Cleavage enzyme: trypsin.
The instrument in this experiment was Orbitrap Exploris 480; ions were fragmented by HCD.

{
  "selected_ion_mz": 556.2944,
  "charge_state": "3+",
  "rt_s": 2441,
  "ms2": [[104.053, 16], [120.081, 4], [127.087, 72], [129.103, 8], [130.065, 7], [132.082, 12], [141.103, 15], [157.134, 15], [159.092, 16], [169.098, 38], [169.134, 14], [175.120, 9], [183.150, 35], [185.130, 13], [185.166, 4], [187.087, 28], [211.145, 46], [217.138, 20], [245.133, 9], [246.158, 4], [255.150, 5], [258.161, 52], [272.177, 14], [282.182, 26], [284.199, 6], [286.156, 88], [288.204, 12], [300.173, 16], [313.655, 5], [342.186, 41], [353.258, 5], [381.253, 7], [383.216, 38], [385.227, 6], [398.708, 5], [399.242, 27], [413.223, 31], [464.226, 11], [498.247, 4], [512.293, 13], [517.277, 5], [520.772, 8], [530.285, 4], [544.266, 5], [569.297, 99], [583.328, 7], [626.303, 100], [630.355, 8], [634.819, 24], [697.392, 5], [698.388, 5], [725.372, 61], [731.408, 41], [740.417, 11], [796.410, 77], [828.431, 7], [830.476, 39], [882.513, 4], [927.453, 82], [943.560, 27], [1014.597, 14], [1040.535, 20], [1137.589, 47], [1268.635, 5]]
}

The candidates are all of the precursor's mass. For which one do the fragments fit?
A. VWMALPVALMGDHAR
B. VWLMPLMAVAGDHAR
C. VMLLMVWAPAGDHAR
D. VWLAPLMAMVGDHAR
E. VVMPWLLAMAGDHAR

VWLMPLMAVAGDHAR, choice B. Matching b and y ions: 5 for A, 21 for B, 6 for C, 8 for D and 6 for E.

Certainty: 99%
Interpreted peaks: 175.12: y1; 246.16: y2; 383.22: y3; 498.25: y4; 626.30: y6; 313.66: y6²⁺; 725.37: y7; 796.41: y8; 398.71: y8²⁺; 927.45: y9; 464.23: y9²⁺; 1040.54: y10; 520.77: y10²⁺; 1137.59: y11; 569.30: y11²⁺; 1268.64: y12; 634.82: y12²⁺; 286.16: b2; 399.24: b3; 530.29: b4; 740.42: b6; 258.16: a2; 183.15: int(PL-CO); 211.15: int(PL); 217.14: int(LM-CO); 245.13: int(LM); 272.18: int(WL-CO); 300.17: int(WL); 342.19: int(LMP); 413.22: int(PLMA); 512.29: int(PLMAV); 583.33: int(PLMAVA); 104.05: immonium M; 159.09: immonium W